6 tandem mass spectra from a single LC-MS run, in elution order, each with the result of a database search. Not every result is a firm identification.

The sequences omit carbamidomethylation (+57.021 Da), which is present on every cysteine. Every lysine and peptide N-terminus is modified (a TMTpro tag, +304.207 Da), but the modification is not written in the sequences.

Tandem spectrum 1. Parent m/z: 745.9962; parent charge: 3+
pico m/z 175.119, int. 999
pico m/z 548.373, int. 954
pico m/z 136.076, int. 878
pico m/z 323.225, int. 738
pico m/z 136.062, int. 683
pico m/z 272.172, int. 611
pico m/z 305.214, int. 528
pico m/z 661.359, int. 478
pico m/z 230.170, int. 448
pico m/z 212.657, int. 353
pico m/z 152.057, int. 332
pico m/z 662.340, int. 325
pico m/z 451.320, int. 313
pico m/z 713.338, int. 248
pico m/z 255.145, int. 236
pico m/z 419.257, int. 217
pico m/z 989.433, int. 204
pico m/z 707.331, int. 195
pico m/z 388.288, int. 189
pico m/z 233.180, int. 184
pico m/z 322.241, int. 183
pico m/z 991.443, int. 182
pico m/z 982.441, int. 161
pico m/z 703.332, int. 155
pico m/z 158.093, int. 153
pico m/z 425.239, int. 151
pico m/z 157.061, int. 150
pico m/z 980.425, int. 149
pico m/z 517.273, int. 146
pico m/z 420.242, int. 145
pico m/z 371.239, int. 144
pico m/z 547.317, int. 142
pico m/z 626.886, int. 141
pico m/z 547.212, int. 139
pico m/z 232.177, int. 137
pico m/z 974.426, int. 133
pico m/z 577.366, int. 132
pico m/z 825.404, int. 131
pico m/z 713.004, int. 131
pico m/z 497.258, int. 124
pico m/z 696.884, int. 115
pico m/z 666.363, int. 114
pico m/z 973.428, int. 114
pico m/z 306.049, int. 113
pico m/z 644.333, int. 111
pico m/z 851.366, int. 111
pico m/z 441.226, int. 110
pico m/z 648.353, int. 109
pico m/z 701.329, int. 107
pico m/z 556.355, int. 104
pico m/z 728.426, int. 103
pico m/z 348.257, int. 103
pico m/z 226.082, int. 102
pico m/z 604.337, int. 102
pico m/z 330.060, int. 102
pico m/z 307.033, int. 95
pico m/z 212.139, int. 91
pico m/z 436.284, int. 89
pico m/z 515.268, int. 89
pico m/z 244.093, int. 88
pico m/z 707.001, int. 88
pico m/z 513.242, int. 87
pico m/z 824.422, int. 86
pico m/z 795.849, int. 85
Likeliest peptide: NQGGYGGSSSS(+79.97)SSYGSGRR as its M+1 isotope
Conf.: 0.20
Close rivals: NQGGYGGSSSSS(+79.97)SYGSGRR as its M+1 isotope - 0.20; NQGGYGGSSS(+79.97)SSSYGSGRR as its M+1 isotope - 0.15; NQGGYGGSSSSSS(+79.97)YGSGRR as its M+1 isotope - 0.15; something else - 0.30
Peak assignments for the first candidate:
ion	m/z
imm Y	136.076
y1-NH3	158.093
y1	175.119
intact tag	305.214
b1	419.257
y10-H3PO4(2+)	513.242
y5-NH3	515.268
b2	547.317
b3	604.337
b4-NH3	644.333
b4	661.359
precursor-H3PO4(3+)	713.004
precursor-H3PO4(3+) 13C	713.338
y17-H3PO4(2+)	795.849
b5	824.422

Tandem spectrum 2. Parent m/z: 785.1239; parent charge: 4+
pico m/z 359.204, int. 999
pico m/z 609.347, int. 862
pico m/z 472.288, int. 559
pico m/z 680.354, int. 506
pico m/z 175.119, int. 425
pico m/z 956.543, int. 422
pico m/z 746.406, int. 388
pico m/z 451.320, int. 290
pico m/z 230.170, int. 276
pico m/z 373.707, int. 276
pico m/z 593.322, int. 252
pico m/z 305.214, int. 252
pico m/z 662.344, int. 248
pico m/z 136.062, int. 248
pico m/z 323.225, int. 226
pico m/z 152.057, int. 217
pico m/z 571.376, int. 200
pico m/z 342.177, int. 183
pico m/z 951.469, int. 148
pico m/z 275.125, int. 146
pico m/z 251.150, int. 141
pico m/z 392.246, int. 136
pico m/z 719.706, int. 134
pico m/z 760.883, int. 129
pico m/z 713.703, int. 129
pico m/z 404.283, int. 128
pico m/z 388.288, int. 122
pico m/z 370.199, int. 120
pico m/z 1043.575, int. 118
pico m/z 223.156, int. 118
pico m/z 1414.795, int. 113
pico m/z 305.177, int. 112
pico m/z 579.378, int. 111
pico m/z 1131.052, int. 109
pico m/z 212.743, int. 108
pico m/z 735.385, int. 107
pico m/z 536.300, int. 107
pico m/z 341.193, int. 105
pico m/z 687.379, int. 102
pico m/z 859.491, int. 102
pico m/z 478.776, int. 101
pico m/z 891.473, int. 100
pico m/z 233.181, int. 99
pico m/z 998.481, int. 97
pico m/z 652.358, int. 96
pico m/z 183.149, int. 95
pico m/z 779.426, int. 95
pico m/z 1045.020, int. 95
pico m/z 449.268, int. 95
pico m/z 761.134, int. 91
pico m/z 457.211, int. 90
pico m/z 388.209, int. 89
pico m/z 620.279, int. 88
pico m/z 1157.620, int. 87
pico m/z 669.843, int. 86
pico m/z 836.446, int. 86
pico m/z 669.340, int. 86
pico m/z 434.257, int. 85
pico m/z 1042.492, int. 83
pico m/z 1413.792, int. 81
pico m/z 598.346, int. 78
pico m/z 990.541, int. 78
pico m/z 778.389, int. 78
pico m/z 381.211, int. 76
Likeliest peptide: SGSGSVGNGSSRYS(+79.97)PSQNSPIHHIPSR as its M+1 isotope
Conf.: 0.40
Close rivals: SGSGSVGN(+0.98)GSSRY(+79.97)SPSQNSPIHHIPSR - 0.35; SGSGSVGNGSS(+79.97)RYSPSQNSPIHHIPSR as its M+1 isotope - 0.05; something else - 0.20
Peak assignments for the first candidate:
ion	m/z
y1	175.119
int. IH-CO	223.156
int. IH	251.150
int. HH	275.125
y5(2+)	305.177
intact tag	305.214
y3-H2O	341.193
y3-NH3	342.177
y3	359.204
y6(2+)	373.707
int. IHH	388.209
b1	392.246
b2	449.268
y4	472.288
y8(2+)	478.776
b3	536.300
b4	593.322
int. PIHHI	598.346
y5	609.347
a5	652.358
b5-H2O	662.344
b12(2+)	669.340
b12(2+) 13C	669.843
b5	680.354
y13(2+)	735.385
y6	746.406
b6	779.426
b7	836.446
y7	859.491
y8	956.543
b18-H3PO4(2+)	998.481
y9	1043.575
y19-H3PO4(2+)	1045.020
y10	1157.620

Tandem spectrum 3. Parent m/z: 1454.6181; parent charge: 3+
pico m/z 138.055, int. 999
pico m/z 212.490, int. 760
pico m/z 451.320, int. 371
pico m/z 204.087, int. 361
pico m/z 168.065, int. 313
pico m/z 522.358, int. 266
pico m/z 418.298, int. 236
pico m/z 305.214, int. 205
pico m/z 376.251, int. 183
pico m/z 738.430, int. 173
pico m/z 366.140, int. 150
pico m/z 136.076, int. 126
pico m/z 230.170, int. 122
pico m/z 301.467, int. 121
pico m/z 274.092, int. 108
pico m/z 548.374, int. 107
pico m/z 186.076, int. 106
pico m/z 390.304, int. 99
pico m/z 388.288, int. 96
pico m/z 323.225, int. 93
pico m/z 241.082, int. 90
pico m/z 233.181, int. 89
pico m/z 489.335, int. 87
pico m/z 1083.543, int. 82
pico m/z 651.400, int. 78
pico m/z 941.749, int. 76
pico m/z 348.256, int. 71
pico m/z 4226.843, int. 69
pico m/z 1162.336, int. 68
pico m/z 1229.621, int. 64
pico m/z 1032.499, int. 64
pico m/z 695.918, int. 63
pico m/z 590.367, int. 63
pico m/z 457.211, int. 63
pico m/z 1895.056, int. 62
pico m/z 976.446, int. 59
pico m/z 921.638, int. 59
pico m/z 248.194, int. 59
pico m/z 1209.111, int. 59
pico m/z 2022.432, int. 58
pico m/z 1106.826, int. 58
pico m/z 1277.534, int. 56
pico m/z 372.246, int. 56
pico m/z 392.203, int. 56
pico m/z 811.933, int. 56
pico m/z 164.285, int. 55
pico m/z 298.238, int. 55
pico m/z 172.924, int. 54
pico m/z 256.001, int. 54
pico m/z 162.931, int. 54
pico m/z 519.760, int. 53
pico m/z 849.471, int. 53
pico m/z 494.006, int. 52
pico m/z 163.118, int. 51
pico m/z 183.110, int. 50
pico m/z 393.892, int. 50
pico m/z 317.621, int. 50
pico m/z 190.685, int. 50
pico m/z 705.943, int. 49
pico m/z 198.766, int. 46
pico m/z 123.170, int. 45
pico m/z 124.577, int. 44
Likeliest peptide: IAKEEES(+79.97)EEES(+79.97)NEEEEEDDEEESESEAK as its M+2 isotope
Conf.: 0.75
Close rivals: IAKEEES(+79.97)EEESNEEEEEDDEEES(+79.97)ESEAK as its M+2 isotope - 0.10; IAKEEESEEES(+79.97)NEEEEEDDEEES(+79.97)ESEAK as its M+2 isotope - 0.05
From protein: SWI/SNF-related matrix-associated actin-dependent regulator of chromatin subfamily A member 2 (Smarca2, Q6DIC0)
Peak assignments for the first candidate:
ion	m/z
intact tag	305.214
a1	390.304
b1	418.298
y1	451.320
b2	489.335
y2	522.358
b5(2+)	590.367
y3	651.400
y4	738.430
y5-H2O	849.471
b3	921.638
y7	1083.543

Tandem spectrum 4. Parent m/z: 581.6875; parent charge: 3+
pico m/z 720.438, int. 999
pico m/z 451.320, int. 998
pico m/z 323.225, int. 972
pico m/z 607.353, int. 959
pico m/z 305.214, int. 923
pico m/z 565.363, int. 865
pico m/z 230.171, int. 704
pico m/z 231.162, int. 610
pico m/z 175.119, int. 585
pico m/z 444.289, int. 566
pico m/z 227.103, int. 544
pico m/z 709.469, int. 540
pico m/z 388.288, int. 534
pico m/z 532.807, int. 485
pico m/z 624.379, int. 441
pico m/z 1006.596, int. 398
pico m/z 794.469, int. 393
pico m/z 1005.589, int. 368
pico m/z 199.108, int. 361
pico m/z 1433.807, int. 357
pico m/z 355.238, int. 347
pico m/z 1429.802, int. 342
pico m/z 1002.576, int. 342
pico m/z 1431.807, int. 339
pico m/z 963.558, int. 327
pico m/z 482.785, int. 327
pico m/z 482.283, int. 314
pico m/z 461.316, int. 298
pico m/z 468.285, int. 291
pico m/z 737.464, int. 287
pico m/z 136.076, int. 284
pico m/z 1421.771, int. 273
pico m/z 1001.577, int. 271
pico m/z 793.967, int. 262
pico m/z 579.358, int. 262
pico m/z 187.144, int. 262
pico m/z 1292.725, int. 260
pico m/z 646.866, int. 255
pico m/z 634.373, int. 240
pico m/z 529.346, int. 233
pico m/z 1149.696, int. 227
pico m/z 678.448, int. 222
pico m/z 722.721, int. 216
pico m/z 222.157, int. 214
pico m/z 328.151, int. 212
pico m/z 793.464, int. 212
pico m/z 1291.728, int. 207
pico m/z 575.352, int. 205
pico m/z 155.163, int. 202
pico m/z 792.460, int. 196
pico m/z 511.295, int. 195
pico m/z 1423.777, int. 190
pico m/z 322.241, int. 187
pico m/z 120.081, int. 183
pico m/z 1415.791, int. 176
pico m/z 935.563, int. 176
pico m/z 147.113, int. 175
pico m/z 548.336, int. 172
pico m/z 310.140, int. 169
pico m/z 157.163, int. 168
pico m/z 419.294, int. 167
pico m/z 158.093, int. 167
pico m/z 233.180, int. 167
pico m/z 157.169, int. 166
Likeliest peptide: RYIPETLNK as its M+1 isotope
Conf.: 0.99
Close rivals: n/a
Explained intensity: 48% | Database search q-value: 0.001 | From protein: Tyrosine-protein kinase JAK1 (Jak1, P52332) | Order taken from the database: P4-E5
Peak assignments:
ion	m/z
imm Y	136.076
b1(2+)	231.162
intact tag	305.214
int. PET-H2O	310.140
int. PET	328.151
y1	451.320
b1	461.316
b5(2+)	482.283
b5(2+) 13C	482.785
b6(2+)	532.807
y2-NH3	548.336
y2	565.363
precursor-H2O(3+)	575.352
b2-NH3	607.353
b2	624.379
y3	678.448
a3	709.469
b3-NH3	720.438
b3	737.464
a5	935.563
b5	963.558
y6	1005.589
y6 13C	1006.596
b8	1291.728
b8 13C	1292.725

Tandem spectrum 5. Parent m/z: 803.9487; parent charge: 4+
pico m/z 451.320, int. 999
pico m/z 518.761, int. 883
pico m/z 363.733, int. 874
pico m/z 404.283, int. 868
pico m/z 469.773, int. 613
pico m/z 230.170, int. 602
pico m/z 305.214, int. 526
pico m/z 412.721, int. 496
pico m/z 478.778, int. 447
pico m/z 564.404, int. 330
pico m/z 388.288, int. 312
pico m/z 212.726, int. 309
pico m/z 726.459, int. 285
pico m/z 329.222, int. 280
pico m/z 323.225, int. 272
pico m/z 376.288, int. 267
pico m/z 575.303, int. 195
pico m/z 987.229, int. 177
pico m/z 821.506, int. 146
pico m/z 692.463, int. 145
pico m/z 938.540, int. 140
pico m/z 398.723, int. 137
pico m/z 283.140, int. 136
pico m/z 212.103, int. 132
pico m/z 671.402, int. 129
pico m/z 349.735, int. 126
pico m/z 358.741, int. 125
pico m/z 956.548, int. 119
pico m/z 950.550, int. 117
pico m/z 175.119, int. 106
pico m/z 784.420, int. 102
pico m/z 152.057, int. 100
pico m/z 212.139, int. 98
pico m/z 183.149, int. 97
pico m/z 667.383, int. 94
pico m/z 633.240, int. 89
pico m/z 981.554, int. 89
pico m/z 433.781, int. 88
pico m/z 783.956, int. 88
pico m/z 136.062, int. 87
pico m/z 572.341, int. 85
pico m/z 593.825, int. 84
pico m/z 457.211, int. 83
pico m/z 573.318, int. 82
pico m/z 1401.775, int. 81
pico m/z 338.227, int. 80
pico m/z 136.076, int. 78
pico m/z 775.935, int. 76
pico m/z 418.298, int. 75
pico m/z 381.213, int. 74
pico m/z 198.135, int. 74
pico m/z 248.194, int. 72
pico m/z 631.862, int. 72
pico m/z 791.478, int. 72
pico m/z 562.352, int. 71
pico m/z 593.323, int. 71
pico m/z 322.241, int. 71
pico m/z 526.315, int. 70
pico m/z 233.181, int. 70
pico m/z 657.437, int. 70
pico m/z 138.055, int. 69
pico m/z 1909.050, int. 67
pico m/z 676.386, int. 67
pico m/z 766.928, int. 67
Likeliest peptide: VPRS(+79.97)PDLPNAAQAQKEEQLK as its M+1 isotope
Conf.: 0.99
Close rivals: n/a
Explained intensity: 62% | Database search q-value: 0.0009 | From protein: SWI/SNF-related matrix-associated actin-dependent regulator of chromatin subfamily A member 5 (Smarca5, Q91ZW3) | Order taken from the database: P2-R3, P5-D6, P8-Q12, A13-K15
Peak assignments:
ion	m/z
int. PN	212.103
int. PNA	283.140
intact tag	305.214
b3(2+)	329.222
b4-H3PO4(2+)	363.733
a1	376.288
b1	404.283
b4(2+)	412.721
y1	451.320
b6-H3PO4(2+)	469.773
b6(2+)	518.761
b7-H3PO4(2+)	526.315
int. KE	562.352
y2	564.404
b7(2+)	575.303
b9-H3PO4(2+)	631.862
int. PRS(+79.97)PD	633.240
b3	657.437
b10-H3PO4(2+)	667.383
y3	692.463
b4-H3PO4	726.459
b12-H3PO4(2+)	766.928
y8(2+)	791.478
y4	821.506
b6-H3PO4	938.540
y5	950.550

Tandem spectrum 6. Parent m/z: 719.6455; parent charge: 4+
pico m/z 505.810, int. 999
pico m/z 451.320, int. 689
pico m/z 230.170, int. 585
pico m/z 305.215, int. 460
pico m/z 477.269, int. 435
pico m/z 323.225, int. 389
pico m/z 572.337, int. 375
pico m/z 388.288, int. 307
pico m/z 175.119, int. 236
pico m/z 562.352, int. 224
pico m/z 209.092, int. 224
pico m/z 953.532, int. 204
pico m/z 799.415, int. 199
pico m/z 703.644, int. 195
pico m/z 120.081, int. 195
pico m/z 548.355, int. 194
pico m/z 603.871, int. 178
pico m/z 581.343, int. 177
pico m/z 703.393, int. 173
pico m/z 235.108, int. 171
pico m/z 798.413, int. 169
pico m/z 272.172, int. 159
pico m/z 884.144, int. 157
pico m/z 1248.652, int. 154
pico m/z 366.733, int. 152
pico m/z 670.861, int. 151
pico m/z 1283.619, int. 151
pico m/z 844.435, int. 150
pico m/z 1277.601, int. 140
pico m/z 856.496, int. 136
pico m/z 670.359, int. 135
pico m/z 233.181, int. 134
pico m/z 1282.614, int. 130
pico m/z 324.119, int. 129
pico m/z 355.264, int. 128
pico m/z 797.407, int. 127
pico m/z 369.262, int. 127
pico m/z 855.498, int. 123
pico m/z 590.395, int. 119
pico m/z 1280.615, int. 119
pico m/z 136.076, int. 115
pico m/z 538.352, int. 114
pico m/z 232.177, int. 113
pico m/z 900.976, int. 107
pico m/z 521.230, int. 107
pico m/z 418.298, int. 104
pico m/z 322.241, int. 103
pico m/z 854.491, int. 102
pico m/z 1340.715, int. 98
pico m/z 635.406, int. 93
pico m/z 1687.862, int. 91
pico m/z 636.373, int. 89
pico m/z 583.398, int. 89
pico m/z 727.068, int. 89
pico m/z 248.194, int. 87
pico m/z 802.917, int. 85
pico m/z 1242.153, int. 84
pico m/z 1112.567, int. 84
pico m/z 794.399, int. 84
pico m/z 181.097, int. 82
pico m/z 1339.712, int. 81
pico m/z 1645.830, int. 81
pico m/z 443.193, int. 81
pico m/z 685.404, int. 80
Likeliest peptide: KGTDIM(+15.99)YTGTLDCWRK as its M+2 isotope
Conf.: 0.85
Close rivals: something else - 0.15
Explained intensity: 33% | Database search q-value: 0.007 | From protein: ADP/ATP translocase 2 (Slc25a5, P51881) | Order taken from the database: G2-D4, M6-T8, G9-D12, C13-R15
Peak assignments:
ion	m/z
imm Y	136.076
intact tag	305.215
b1(2+)	369.262
y1	451.320
y4(2+)	477.269
b4(2+)	505.810
b5(2+)	562.352
y2-NH3	590.395
y8(2+)	670.359
y8(2+) 13C	670.861
y4	953.532
y8	1339.712
y8 13C	1340.715

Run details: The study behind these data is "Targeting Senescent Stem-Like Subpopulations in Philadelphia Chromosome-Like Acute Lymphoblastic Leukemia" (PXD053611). The sample comes from Mus musculus. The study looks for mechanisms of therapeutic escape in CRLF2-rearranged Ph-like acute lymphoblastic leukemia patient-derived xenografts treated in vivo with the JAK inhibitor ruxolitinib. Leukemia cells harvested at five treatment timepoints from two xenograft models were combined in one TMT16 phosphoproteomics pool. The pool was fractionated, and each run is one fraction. Sample details: run type: fraction series; material: leukemia cells from xenograft; health: CRLF2-rearranged Ph-like B-cell acute lymphoblastic leukemia; treatment: ruxolitinib in vivo; extract: TiO2 phosphopeptide enrichment; mixed channels: ruxolitinib 0, 3, 7, 28, 56 days in two xenograft models; fraction: 16. Digestion was done with trypsin. Instrument used: Q Exactive HF. Fragmentation used: HCD.